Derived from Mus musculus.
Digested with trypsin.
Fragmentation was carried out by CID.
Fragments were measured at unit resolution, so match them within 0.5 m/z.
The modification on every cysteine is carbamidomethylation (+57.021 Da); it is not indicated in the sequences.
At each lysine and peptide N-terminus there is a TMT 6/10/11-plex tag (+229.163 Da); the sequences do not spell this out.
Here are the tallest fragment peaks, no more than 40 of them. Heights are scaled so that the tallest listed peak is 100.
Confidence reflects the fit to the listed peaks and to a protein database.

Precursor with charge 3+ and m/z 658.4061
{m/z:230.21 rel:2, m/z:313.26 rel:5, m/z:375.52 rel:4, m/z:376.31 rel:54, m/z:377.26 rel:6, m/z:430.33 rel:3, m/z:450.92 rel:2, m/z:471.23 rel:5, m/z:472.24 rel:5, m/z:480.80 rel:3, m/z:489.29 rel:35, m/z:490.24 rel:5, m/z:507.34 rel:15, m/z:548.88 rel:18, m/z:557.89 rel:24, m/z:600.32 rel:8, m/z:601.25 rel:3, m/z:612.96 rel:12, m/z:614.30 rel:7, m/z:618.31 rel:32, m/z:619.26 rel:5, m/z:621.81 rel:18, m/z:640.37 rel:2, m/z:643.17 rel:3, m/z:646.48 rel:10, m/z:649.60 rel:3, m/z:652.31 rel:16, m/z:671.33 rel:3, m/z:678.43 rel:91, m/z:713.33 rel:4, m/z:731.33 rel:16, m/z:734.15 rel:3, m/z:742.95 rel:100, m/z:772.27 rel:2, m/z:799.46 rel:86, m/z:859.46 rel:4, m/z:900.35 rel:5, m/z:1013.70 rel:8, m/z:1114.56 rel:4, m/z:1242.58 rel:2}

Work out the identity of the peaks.
y1 +K 376.31
y2 +L 489.29
y3 +E 618.31
y4 +L 731.33
y5 +Q 859.46
y6^2 +T 480.80
b4 671.33
b6 +TQ 900.35
b6^2 450.92
b7 +L 1013.70
b7^2 507.34
b8 +T 1114.56
b8^2 557.89
b9 +Q 1242.58
b9^2 621.81
b10^2 +L 678.43
b11^2 +E 742.95
b12^2 +L 799.46
y2-H2O 471.23
y3-H2O 600.32
y4-H2O 713.33
b8-H2O^2 548.88
b9-H2O^2 612.96
y1 M+1 377.26
y2 M+1 490.24
y3 M+1 619.26

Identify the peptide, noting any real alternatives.
ISQLTQLTQLELK
Probability correct: 0.99

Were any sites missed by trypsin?
No site was missed.

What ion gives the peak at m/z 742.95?
The ion b11^2 gives the peak at m/z 742.95; it corresponds to the first 11 residues (ISQLTQLTQLE), charge 2+.

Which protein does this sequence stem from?
Volume-regulated anion channel subunit LRRC8D (Lrrc8d, Q8BGR2), residues 795 to 807.

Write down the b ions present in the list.
b4, b6, b7, b8, b9, b10, b11 and b12.